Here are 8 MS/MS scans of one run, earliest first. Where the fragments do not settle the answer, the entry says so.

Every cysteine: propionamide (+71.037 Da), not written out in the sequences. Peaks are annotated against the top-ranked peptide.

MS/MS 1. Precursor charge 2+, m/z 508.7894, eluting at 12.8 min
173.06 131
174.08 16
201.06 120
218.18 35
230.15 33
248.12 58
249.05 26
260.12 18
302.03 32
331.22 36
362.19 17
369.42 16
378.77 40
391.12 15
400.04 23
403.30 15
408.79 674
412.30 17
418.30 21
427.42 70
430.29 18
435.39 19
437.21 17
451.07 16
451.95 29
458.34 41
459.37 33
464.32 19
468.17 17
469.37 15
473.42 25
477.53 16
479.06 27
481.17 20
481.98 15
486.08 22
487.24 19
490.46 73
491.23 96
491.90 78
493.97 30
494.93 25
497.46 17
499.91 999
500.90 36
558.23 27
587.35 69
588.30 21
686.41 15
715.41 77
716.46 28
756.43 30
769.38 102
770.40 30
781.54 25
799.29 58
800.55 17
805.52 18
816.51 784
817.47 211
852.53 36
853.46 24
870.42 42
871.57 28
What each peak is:
218.18 → y2 +AK
331.22 → y3 +L
230.15 → y4++ +Q
587.35 → y5 +Q
715.41 → y6 +Q
816.51 → y7 +T
408.79 → y7++
458.34 → y8++ +V
201.06 → b2 +TV
558.23 → b5 +TQQ
870.42 → b8 +QLA
852.53 → b8-H2O
173.06 → a2
499.91 → precursor-H2O++
588.30 → y5 isotope
716.46 → y6 isotope
817.47 → y7 isotope
871.57 → b8 isotope
Leading candidate: TVTQQQLAK
Probability correct: 0.99
PTMs: none
Elemental formula: C43H77N13O15
Calculated monoisotopic mass: 1015.5662 Da
Intensity explained: 71%
Observed mass: 1015.564 Da

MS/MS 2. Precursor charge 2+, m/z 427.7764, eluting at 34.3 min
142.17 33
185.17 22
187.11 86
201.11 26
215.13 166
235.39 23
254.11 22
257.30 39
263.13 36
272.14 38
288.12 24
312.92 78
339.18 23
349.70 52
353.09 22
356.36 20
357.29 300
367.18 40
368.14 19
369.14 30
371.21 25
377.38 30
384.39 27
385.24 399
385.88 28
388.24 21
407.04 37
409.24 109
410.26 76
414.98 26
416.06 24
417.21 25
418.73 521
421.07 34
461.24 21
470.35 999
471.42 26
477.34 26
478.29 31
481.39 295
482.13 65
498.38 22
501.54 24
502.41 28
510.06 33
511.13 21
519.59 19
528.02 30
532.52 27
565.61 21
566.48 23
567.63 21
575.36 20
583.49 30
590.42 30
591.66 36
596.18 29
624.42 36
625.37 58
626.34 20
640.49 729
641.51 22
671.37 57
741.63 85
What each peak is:
470.35 → y4
640.49 → y6 +GI
741.63 → y7 +T
215.13 → b2 +IT
272.14 → b3 +G
385.24 → b4 +I
254.11 → b3-H2O
367.18 → b4-H2O
187.11 → a2
357.29 → a4
418.73 → precursor-H2O++
471.42 → y4 isotope
641.51 → y6 isotope
Leading candidate: ITGIPVVR
Probability correct: 0.98
PTMs: none
Elemental formula: C39H71N11O10
Calculated monoisotopic mass: 853.5385 Da
Intensity explained: 64%
Observed mass: 853.538 Da

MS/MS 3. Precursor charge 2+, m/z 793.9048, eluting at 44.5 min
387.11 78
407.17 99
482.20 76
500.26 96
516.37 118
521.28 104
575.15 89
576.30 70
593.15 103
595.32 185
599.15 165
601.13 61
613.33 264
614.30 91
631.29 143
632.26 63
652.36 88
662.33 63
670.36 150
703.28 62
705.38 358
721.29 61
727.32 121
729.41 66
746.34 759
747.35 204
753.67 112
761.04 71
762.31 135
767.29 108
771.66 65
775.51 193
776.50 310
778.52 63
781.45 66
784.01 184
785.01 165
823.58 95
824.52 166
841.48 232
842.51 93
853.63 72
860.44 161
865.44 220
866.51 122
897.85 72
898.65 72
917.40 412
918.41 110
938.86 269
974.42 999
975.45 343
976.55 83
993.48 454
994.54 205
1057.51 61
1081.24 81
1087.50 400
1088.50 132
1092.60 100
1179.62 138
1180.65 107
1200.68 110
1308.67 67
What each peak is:
407.17 → y3 +MTR
521.28 → y4 +N
746.34 → y6 +PQ
860.44 → y7 +N
917.40 → y8 +G
974.42 → y9 +G
1087.50 → y10 +L
1200.68 → y11 +L
387.11 → b4
500.26 → b5 +L
613.33 → b6 +L
670.36 → b7 +G
727.32 → b8 +G
841.48 → b9 +N
631.29 → y5-H2O
729.41 → y6-NH3
482.20 → b5-H2O
595.32 → b6-H2O
652.36 → b7-H2O
614.30 → b6 isotope
747.35 → y6 isotope
842.51 → b9 isotope
918.41 → y8 isotope
975.45 → y9 isotope
1088.50 → y10 isotope
Leading candidate: GTDILLGGNPQNMTR
Probability correct: 0.99
PTMs: none
Elemental formula: C65H111N21O23S
Calculated monoisotopic mass: 1585.7882 Da
Intensity explained: 52%
Observed mass: 1585.795 Da

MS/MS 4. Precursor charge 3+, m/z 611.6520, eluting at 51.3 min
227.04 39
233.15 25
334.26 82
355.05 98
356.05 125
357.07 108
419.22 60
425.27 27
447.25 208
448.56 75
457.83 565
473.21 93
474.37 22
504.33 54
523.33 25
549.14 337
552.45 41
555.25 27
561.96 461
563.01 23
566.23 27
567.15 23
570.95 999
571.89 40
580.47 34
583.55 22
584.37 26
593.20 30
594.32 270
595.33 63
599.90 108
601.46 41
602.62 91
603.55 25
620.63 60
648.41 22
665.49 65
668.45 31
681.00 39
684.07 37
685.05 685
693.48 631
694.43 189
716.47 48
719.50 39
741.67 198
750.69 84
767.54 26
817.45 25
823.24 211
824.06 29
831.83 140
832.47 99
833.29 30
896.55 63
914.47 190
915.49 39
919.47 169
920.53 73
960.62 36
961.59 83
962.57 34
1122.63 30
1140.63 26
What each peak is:
473.21 → y4
601.46 → y5 +Q
716.47 → y6 +D
817.45 → y7 +T
914.47 → y8 +P
457.83 → y8++
1140.63 → y10 +PE
570.95 → y10++
750.69 → y13++ +IFV
831.83 → y14++ +Y
334.26 → b3 +VAY
447.25 → b4 +I
594.32 → b5 +F
693.48 → b6 +V
919.47 → b8 +PE
681.00 → b12++
584.37 → y5-NH3
561.96 → y10-H2O++
685.05 → y12-H2O++
419.22 → a4
474.37 → y4 isotope
595.33 → b5 isotope
694.43 → b6 isotope
915.49 → y8 isotope
920.53 → b8 isotope
Leading candidate: VAYIFVPEPTDQPTQK
Probability correct: 0.99
PTMs: none
Elemental formula: C85H129N19O26
Calculated monoisotopic mass: 1831.9356 Da
Intensity explained: 68%
Observed mass: 1831.934 Da

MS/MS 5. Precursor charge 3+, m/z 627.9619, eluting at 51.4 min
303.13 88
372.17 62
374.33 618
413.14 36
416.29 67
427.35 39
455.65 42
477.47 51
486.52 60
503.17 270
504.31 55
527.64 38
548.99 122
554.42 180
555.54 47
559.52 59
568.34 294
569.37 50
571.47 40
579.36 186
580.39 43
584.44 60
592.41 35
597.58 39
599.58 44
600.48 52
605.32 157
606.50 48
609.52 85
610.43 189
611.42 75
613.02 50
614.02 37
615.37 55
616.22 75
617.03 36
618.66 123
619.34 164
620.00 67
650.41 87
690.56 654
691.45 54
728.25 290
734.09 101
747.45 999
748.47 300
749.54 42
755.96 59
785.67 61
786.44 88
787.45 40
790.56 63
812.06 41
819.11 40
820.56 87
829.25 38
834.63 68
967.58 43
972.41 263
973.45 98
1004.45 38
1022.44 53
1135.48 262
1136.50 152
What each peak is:
303.13 → y3 +GAR
416.29 → y4 +L
579.36 → y5 +Y
650.41 → y6 +A
747.45 → y7 +P
374.33 → y7++
967.58 → y9 +GY
548.99 → y10++ +E
690.56 → y13++ +PGE
755.96 → y14++ +M
820.56 → y15++ +E
372.17 → b3 +LEE
503.17 → b4 +M
786.44 → b7 +PGE
972.41 → b9 +EG
1135.48 → b10 +Y
568.34 → b10++
734.09 → b13++ +PAY
790.56 → b14++ +L
504.31 → b4 isotope
580.39 → y5 isotope
748.47 → y7 isotope
787.45 → b7 isotope
973.45 → b9 isotope
1136.50 → b10 isotope
Leading candidate: LEEMPGEEGYPAYLGAR
Probability correct: 0.99
PTMs: none
Elemental formula: C83H124N20O28S
Calculated monoisotopic mass: 1880.8615 Da
Intensity explained: 65%
Observed mass: 1880.864 Da

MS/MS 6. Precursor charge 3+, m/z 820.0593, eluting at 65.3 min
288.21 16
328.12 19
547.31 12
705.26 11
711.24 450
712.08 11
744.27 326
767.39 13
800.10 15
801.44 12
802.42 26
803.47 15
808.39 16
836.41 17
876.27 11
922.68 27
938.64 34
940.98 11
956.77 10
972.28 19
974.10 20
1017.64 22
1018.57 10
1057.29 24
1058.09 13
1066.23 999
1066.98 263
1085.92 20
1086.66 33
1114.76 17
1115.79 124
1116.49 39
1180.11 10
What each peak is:
1086.66 → y10
938.64 → y16++
974.10 → y17++ +A
1017.64 → y18++ +S
1066.23 → y19++ +P
711.24 → y19+++
1115.79 → y20++ +V
744.27 → y20+++
1085.92 → b20++
1057.29 → y19-H2O++
Leading candidate: VEVPSANIDFWNHISSDGSDIR
Probability correct: 0.99
PTMs: none
Elemental formula: C107H160N30O37
Calculated monoisotopic mass: 2457.1561 Da
Intensity explained: 77%
Observed mass: 2457.156 Da

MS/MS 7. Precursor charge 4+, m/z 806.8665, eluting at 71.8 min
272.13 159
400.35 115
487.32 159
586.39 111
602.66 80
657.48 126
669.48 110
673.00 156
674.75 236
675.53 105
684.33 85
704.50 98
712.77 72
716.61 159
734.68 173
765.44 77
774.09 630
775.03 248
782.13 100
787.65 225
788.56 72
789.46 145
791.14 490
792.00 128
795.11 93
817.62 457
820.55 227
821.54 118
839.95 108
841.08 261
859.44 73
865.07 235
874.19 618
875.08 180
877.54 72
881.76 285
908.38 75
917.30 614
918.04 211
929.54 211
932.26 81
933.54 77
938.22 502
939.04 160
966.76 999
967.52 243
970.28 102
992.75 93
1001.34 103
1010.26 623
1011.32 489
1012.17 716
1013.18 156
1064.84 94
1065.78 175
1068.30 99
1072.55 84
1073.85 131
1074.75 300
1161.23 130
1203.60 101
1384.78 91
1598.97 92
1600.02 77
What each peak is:
932.26 → y8
673.00 → y12++
716.61 → y13++ +S
774.09 → y14++ +D
817.62 → y15++ +S
874.19 → y16++ +I
938.22 → y17++ +Q
674.75 → y18+++ +F
1068.30 → y19++ +I
712.77 → y19+++
1161.23 → y21++ +DA
841.08 → y23+++ +TV
704.50 → b7
1203.60 → b12
839.95 → b16++
1001.34 → b10-H2O
1072.55 → b11-H2O
787.65 → b15-H2O++
865.07 → y24+++ or y16-H2O++
Leading candidate: STESDLATVDAIFQISDSPESVEEGEM(ox)HGK
Probability correct: 0.90
PTMs: oxidation on M27
Elemental formula: C134H210N34O56S
Calculated monoisotopic mass: 3223.4351 Da
Intensity explained: 32%
Observed mass: 3223.437 Da

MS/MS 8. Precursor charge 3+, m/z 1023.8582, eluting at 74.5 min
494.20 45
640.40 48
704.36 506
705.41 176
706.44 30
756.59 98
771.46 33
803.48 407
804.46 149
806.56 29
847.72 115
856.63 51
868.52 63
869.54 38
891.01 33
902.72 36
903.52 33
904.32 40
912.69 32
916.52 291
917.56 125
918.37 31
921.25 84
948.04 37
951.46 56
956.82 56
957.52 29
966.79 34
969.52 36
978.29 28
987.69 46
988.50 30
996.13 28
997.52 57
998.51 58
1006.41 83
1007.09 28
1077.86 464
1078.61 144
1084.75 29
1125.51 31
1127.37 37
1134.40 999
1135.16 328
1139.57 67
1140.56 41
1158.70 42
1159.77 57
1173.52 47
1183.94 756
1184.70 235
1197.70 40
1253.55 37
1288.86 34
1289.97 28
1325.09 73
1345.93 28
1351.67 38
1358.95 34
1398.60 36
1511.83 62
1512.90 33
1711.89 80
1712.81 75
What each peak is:
494.20 → y4
704.36 → y6 +PI
803.48 → y7 +V
916.52 → y8 +I
1158.70 → y10 +EL
868.52 → b8
1398.60 → b13
1511.83 → b14 +I
756.59 → b14++
1711.89 → b16 +TV
856.63 → b16++
921.25 → b17++ +E
1077.86 → b20++ +AEL
1134.40 → b21++ +I
1183.94 → b22++ +V
997.52 → b9-H2O
998.51 → b9-NH3
847.72 → b16-H2O++
705.41 → y6 isotope
804.46 → y7 isotope
869.54 → b8 isotope
917.56 → y8 isotope
1512.90 → b14 isotope
1712.81 → b16 isotope
Leading candidate: LPQGVEMIM(ox)PGDNITVEAELIVPIAM(ox)EK
Probability correct: 0.55
Next best: LPQGVEM(ox)IMPGDNITVEAELIVPIAM(ox)EK, probability 0.35
These differ only in where the modification sits.
Observed mass: 3068.553 Da

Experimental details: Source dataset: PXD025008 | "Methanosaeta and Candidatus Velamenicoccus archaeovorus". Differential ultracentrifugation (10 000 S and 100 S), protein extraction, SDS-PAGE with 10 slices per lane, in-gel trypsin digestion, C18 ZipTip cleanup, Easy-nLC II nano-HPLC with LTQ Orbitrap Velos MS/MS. Recorded for this sample: run type: fraction series; organism: Methanosaeta and Candidatus Velamenicoccus archaeovorus (enrichment culture); material: cells; medium: methanogenic medium with limonene as carbon source; fraction: gel slice 02. Digestion enzyme: trypsin. MS instrument: LTQ Orbitrap Velos | fragmentation: CID. The fragment scans are low resolution (about ±0.5 m/z).